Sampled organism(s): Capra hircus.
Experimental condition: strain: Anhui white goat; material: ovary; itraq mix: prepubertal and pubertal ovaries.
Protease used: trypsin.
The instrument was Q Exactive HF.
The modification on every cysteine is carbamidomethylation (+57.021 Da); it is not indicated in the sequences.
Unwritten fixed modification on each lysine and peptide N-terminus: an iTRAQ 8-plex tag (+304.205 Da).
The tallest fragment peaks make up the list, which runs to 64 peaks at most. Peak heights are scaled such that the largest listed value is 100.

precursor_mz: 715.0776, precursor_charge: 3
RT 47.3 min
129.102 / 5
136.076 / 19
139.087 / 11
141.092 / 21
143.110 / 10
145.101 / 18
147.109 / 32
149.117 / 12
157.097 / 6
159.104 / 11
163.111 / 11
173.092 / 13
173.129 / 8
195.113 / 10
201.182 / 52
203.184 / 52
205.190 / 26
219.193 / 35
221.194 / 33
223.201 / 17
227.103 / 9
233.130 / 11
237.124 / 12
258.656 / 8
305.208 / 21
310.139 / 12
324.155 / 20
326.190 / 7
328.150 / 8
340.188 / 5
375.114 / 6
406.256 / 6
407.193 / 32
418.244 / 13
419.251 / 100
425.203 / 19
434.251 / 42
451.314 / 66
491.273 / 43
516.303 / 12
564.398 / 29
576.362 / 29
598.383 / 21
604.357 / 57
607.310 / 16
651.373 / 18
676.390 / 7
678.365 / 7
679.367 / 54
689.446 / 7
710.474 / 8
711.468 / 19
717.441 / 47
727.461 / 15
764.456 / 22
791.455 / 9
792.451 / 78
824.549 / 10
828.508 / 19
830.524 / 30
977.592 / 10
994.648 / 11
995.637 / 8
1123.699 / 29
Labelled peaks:
m/z 451.314: y1 +K
m/z 564.398: y2 +L
m/z 727.461: y3 +Y
m/z 828.508: y4 +T
m/z 676.390: y9^2+
m/z 419.251: b1 +N
m/z 516.303: b2 +P
m/z 679.367: b3 +Y
m/z 792.451: b4 +L
m/z 651.373: a3
m/z 764.456: a4
m/z 310.139: internal PET-H2O
m/z 324.155: internal PPE
m/z 328.150: internal PET
m/z 425.203: internal PPET
m/z 136.076: immonium Y
m/z 305.208: cleaved tag
Candidate sequences:
* NPYLPPETVTYLK [0.99]
Error: -3.6 ppm
Intensity explained: 37%
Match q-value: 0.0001
Neutral mass: 2142.211 Da
Residues the ladder does not order: P5-V9
Another precursor seems to contribute: EGIILFK, 2+, precursor 714.46. Ions: b2 491.273, y2 598.383, b3 604.357, y3 711.468, b4 717.441, y4 824.549, b5 830.524, b6 977.592, y6 994.648